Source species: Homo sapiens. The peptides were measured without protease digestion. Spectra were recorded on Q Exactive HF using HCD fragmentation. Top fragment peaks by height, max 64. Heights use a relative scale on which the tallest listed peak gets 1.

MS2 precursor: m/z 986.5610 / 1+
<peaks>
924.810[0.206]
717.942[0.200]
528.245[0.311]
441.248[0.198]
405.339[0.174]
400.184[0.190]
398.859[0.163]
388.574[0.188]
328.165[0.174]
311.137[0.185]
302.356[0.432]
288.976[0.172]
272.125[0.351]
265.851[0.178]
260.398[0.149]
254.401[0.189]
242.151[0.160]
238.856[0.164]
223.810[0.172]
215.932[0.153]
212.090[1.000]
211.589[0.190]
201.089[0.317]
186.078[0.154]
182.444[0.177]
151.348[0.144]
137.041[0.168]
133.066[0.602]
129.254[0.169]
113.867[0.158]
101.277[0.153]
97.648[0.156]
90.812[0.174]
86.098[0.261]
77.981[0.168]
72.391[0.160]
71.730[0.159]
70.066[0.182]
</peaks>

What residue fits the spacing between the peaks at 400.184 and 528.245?
Observed 128.061, residue mass 128.059, matched to glutamine (Q).

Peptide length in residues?
Its length is 9 residues.

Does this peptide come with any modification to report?
Modifications to report: none.

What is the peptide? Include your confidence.
AEAQQLITI
Confidence in the match: 95%
Runners-up: n/a

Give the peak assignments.
201.09,b2
272.13,b3
400.18,b4
528.25,b5
86.10,Imm-L/I

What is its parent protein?
Coatomer subunit alpha (COPA, P53621), residues 1048 to 1056.